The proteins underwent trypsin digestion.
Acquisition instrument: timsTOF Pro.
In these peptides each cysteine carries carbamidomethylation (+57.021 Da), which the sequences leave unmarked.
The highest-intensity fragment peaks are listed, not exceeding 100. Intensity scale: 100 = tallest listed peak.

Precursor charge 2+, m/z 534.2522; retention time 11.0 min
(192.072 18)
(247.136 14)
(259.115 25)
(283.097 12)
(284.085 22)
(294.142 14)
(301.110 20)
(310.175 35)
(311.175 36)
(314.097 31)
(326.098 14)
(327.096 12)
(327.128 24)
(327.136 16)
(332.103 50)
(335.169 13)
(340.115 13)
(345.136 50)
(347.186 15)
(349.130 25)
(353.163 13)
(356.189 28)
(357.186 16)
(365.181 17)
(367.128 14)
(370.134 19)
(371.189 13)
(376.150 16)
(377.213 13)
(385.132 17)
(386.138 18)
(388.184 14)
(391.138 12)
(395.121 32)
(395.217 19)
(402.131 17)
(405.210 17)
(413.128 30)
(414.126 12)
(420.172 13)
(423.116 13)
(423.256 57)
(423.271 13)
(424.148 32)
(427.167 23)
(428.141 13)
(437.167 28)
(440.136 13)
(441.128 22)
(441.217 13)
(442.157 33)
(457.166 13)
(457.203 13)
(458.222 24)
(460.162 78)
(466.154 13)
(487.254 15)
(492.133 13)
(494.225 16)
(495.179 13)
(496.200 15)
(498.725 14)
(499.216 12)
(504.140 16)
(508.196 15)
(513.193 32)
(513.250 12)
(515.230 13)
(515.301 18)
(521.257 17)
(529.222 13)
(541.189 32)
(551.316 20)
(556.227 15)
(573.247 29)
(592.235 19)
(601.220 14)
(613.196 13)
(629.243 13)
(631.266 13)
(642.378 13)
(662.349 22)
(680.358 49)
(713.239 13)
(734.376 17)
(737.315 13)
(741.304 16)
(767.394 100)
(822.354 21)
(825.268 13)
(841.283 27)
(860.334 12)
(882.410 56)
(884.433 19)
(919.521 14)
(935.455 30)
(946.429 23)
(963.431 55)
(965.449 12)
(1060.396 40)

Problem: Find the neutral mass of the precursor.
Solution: In daltons, 1066.490, from (m/z − 1.00728) × 2.

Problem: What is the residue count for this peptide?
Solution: Length: 9 residues.

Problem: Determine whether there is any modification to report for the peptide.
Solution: None.

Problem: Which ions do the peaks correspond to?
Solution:
mz,ion
310.175,y2 +YK
423.256,y3 +I
551.316,y4 +Q
680.358,y5 +E
767.394,y6 +S
882.410,y7 +D
301.110,b3 +NAD
662.349,y5-H2O
935.455,y8-H2O
283.097,b3-H2O
284.085,b3-NH3
370.134,b4-H2O
741.304,b7-NH3
327.128,SEQ-H2O internal
345.136,SEQ internal
371.189,EQI internal
405.210,QIY internal
458.222,SEQI internal
460.162,DSEQ internal

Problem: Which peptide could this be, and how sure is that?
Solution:
#1 NADSEQIYK | confident